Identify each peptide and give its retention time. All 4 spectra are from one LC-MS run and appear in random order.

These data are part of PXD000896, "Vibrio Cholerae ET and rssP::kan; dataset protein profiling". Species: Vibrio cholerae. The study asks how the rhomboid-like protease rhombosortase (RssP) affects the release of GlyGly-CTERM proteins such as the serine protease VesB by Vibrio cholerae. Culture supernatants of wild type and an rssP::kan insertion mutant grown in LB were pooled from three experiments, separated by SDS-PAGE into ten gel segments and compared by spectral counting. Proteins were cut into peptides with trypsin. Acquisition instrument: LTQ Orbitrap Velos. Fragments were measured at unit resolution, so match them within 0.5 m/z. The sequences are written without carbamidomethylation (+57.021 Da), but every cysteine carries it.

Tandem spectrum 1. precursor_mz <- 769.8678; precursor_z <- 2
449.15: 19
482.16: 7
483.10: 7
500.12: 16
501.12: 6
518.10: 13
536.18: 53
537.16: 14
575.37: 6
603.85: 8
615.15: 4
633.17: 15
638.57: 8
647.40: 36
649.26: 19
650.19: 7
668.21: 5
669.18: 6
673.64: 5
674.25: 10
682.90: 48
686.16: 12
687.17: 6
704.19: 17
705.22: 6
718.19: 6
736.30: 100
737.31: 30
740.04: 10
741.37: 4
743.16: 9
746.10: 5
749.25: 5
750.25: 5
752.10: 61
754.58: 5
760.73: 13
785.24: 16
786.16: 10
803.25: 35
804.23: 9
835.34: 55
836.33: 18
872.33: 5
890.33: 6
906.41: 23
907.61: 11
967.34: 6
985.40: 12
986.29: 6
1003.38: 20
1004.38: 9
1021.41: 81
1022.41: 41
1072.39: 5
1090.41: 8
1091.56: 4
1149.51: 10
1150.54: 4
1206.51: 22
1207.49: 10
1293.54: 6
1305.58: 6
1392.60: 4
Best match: SSASGQDAVSLSSQSK
Confidence in the match: 99%
Also possible: -
Annotated peaks: {"449.15": "y4", "500.12": "b6-H2O", "518.10": "b6", "536.18": "y5", "537.16": "y5 iso1", "575.37": "y11^2", "603.85": "y12^2", "615.15": "b7-H2O", "633.17": "b7", "647.40": "y13^2", "649.26": "y6", "650.19": "y6 iso1", "682.90": "y14^2", "686.16": "b8-H2O", "704.19": "b8", "705.22": "b8 iso1", "736.30": "y7", "737.31": "y7 iso1", "760.73": "precursor-H2O^2", "785.24": "b9-H2O", "786.16": "b9-H2O iso1", "803.25": "b9", "804.23": "b9 iso1", "835.34": "y8", "836.33": "y8 iso1", "872.33": "b10-H2O", "890.33": "b10", "906.41": "y9", "985.40": "b11-H2O", "1003.38": "b11", "1021.41": "y10", "1022.41": "y10 iso1", "1072.39": "b12-H2O", "1090.41": "b12", "1091.56": "b12 iso1", "1149.51": "y11", "1150.54": "y11 iso1", "1206.51": "y12", "1207.49": "y12 iso1", "1293.54": "y13", "1305.58": "b14", "1392.60": "b15"}
Elution time: 15.0 minutes

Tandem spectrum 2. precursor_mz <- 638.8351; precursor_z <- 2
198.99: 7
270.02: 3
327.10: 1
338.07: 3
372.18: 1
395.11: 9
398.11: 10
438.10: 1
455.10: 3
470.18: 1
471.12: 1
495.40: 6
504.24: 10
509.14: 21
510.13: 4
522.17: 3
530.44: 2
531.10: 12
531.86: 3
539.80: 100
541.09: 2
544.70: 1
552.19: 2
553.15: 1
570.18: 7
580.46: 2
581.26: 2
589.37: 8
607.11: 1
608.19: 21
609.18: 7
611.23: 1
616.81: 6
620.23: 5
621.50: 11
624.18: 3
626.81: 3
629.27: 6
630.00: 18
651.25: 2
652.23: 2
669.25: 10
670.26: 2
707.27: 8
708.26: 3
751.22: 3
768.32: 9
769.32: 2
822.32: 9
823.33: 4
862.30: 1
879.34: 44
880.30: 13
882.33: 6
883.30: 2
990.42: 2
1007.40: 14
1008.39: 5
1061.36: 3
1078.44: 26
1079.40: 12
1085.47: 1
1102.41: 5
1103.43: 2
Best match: VVAQGDVVNGYR
Confidence in the match: 99%
Also possible: -
Annotated peaks: {"198.99": "b2", "270.02": "b3", "338.07": "y2", "395.11": "y3", "398.11": "b4", "438.10": "b5-NH3", "455.10": "b5", "504.24": "y9^2", "509.14": "y4", "510.13": "y4 iso1", "539.80": "y10^2", "552.19": "b6-H2O", "570.18": "b6", "589.37": "y11^2", "608.19": "y5", "609.18": "y5 iso1", "630.00": "precursor-H2O^2", "651.25": "b7-H2O", "652.23": "b7-NH3", "669.25": "b7", "670.26": "b7 iso1", "707.27": "y6", "708.26": "y6 iso1", "751.22": "b8-NH3", "768.32": "b8", "769.32": "b8 iso1", "822.32": "y7", "823.33": "y7 iso1", "879.34": "y8", "880.30": "y8 iso1", "882.33": "b9", "883.30": "b9 iso1", "990.42": "y9-NH3", "1007.40": "y9", "1008.39": "y9 iso1", "1061.36": "y10-NH3", "1078.44": "y10", "1079.40": "y10 iso1", "1102.41": "b11", "1103.43": "b11 iso1"}
Elution time: 17.1 minutes

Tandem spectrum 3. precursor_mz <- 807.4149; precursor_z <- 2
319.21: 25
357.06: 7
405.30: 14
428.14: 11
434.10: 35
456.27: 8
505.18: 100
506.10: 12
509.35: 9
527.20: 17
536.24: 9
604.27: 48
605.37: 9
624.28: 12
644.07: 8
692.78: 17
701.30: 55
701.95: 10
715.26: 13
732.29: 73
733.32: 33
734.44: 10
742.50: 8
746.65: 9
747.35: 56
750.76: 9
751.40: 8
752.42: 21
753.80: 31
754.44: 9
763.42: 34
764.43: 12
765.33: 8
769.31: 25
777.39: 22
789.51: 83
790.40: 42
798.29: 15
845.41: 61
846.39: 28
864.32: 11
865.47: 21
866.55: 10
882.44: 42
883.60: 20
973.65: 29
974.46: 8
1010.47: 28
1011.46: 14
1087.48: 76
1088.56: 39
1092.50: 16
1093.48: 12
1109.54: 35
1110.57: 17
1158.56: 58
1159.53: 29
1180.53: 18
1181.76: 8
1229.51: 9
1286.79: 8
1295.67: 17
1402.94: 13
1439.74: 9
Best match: IVDGAANQIQVADGSR
Confidence in the match: 99%
Also possible: -
Annotated peaks: {"319.21": "y3", "357.06": "a4", "428.14": "a5", "434.10": "y4", "456.27": "b5", "505.18": "y5", "506.10": "y5 iso1", "509.35": "b6-H2O", "527.20": "b6", "604.27": "y6", "605.37": "y6 iso1", "624.28": "b7-NH3", "644.07": "y13^2", "701.30": "y14^2", "715.26": "y7-NH3", "732.29": "y7", "733.32": "y7 iso1", "750.76": "y15^2", "769.31": "b8", "798.29": "precursor-H2O^2", "845.41": "y8", "846.39": "y8 iso1", "864.32": "b9-H2O", "865.47": "b9-NH3", "866.55": "b9-NH3 iso1", "882.44": "b9", "883.60": "b9 iso1", "1010.47": "b10", "1011.46": "b10 iso1", "1087.48": "y10", "1088.56": "y10 iso1", "1092.50": "b11-NH3", "1093.48": "b11-NH3 iso1", "1109.54": "b11", "1110.57": "b11 iso1", "1158.56": "y11", "1159.53": "y11 iso1", "1180.53": "b12", "1229.51": "y12", "1295.67": "b13", "1439.74": "b15"}
Elution time: 17.9 minutes

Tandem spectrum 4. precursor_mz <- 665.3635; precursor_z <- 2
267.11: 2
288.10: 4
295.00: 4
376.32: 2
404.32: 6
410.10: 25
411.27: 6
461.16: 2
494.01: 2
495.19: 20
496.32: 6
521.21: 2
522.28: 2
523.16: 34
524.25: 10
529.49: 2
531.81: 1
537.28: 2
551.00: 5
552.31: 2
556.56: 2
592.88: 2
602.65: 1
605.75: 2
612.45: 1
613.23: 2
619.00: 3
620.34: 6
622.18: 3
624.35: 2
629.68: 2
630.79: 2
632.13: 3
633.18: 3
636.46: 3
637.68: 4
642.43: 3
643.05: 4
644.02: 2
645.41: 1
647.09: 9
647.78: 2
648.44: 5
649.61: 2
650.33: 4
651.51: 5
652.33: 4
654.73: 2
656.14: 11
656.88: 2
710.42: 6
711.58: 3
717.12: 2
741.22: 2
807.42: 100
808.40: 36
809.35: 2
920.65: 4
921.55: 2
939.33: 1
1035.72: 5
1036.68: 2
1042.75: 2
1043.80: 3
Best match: FFDLPPPLDIR
Confidence in the match: 99%
Also possible: -
Annotated peaks: {"267.11": "a2", "288.10": "y2", "295.00": "b2", "404.32": "y7^2", "410.10": "b3", "411.27": "b3 iso1", "495.19": "a4", "523.16": "b4", "524.25": "b4 iso1", "613.23": "y5", "620.34": "b5", "656.14": "precursor-H2O^2", "710.42": "y6", "711.58": "y6 iso1", "807.42": "y7", "808.40": "y7 iso1", "920.65": "y8", "921.55": "y8 iso1"}
Elution time: 23.5 minutes